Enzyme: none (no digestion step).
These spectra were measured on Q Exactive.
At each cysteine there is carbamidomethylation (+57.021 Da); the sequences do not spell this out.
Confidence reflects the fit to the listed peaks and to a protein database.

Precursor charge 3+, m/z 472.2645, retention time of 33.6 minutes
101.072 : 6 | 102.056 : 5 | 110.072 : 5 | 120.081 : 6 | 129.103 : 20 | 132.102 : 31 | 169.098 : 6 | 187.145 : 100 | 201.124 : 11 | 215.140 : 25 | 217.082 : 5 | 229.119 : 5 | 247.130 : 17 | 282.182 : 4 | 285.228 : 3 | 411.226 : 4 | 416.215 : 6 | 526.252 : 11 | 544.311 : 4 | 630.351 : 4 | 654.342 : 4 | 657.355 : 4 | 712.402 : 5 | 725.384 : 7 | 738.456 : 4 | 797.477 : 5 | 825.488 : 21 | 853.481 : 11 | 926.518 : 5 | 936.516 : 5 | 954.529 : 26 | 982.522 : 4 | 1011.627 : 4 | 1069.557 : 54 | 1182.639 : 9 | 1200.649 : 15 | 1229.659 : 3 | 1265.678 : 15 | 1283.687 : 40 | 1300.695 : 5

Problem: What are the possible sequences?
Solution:
- TLSEKAKPALEDL (99%)

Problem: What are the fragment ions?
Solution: immonium E 102.056, y1 132.102, int(PA) 169.098, a2 187.145, int(LS) 201.124, b2 215.140, int(SE) 217.082, y2-18 229.119, y2 247.130, int(PAL) 282.182, int(PALE) 411.226, int(SEKA) 416.215, int(PALED) 526.252, b6 630.351, y11-18 1182.639, y11 1200.649, b12-18 1265.678, b12 1283.687

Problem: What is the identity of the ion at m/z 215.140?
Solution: What appears at m/z 215.140 is b2, namely the first 2 residues (TL), charge 1+.

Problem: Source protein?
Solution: Apolipoprotein A-I (APOA1, P02647), residues 226 to 238.